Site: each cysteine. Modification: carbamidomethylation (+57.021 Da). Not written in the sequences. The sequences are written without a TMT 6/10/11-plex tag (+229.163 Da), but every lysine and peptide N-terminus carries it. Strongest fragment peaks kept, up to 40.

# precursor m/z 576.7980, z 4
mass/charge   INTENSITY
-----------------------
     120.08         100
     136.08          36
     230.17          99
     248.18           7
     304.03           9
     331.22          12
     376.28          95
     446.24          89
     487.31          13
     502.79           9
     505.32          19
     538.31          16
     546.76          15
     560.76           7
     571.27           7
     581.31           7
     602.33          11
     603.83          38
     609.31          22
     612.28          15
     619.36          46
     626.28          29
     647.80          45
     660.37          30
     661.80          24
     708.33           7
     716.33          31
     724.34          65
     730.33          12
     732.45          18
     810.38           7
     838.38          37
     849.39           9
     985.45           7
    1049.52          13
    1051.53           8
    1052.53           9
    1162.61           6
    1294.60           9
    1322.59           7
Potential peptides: unidentified

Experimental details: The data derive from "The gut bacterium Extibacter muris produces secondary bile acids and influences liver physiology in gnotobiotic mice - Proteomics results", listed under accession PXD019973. The sample derives from Mus musculus. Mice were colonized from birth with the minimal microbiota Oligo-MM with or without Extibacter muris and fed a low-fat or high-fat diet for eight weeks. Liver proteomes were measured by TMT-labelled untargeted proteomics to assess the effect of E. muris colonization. For digestion, trypsin was used. Acquisition instrument: Q Exactive HF.